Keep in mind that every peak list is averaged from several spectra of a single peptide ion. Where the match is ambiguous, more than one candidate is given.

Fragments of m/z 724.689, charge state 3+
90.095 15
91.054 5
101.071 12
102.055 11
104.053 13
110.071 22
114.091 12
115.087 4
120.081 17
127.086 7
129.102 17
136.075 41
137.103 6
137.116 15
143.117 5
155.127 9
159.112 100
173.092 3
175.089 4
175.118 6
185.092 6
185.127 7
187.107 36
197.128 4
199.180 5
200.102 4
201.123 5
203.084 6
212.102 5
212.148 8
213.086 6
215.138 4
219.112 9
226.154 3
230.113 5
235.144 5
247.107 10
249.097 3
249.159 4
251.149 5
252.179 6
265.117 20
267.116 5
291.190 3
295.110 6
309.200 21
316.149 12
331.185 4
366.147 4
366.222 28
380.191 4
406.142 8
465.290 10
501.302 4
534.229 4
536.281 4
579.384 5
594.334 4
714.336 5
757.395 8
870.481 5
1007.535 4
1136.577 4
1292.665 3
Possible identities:
* SVEYMAAQGVEHLYEVGPGK(+8) 0.99
Modifications: a heavy SILAC label on K20; Elemental formula: C90[13C]6H146N22[15N]2O31S; Cleavages seen: 13 of 19; Protein: Malonyl CoA-acyl carrier protein transacylase (fabD, P0AAI9); Position in protein: 260-279; Order not fixed by the main ion series: S1-V2, Y4-Q8, G9-V10
Peak identities:
ion	m/z
imm Q	101.071
imm E	102.055
imm M	104.053
imm H	110.071
imm Y	136.075
y1-H2O	137.116
y1	155.127
a2	159.112
internal MA-CO	175.089
b2	187.107
internal AQ	200.102
internal MA	203.084
internal GPG	212.102
y2	212.148
internal HL	251.149
internal YM-CO	267.116
y3-H2O	291.190
internal YM	295.110
y3	309.200
b3	316.149
internal YMA	366.147
y4	366.222
internal EHL	380.191
y5	465.290
y6	594.334
y7	757.395
y8	870.481
y9	1007.535
y10	1136.577
y12	1292.665

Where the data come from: The sample was obtained from Escherichia coli. The peptide ions were fragmented by HCD.